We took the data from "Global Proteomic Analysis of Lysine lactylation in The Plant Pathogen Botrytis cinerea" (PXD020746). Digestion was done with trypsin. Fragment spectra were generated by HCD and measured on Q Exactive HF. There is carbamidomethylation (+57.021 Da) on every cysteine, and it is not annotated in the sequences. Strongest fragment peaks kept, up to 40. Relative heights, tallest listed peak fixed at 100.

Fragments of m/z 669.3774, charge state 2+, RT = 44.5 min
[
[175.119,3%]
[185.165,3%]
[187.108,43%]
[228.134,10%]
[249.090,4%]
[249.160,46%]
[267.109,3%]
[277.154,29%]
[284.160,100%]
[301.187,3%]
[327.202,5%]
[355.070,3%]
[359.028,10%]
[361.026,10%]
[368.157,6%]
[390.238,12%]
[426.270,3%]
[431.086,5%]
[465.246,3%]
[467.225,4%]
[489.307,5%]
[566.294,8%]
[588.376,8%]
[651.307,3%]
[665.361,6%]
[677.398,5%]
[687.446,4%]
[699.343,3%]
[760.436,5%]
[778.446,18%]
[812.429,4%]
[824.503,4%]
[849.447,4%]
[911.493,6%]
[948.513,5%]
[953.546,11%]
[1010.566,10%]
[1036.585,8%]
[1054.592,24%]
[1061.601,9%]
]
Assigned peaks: 187.108 -> y2 +PA | 284.160 -> y3 +P | 651.307 -> y6 +HET | 849.447 -> y8 +VV | 948.513 -> y9 +V | 1061.601 -> y10 +L | 277.154 -> b2 +YI | 390.238 -> b3 +L | 489.307 -> b4 +V | 588.376 -> b5 +V | 687.446 -> b6 +V | 824.503 -> b7 +H | 953.546 -> b8 +E | 1054.592 -> b9 +T | 1036.585 -> b9-H2O | 249.160 -> a2 | 267.109 -> int. HE | 368.157 -> int. HET | 465.246 -> int. VVHE | 467.225 -> int. VHET
First choice: YILVVVHETPPA
How sure: 0.99
Other candidates: n/a
Mods: none
Calculated monoisotopic mass: 1336.7391 Da
Bond coverage: 9 of 11
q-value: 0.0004
Stretches of unproven order: Y1-I2, P11-A12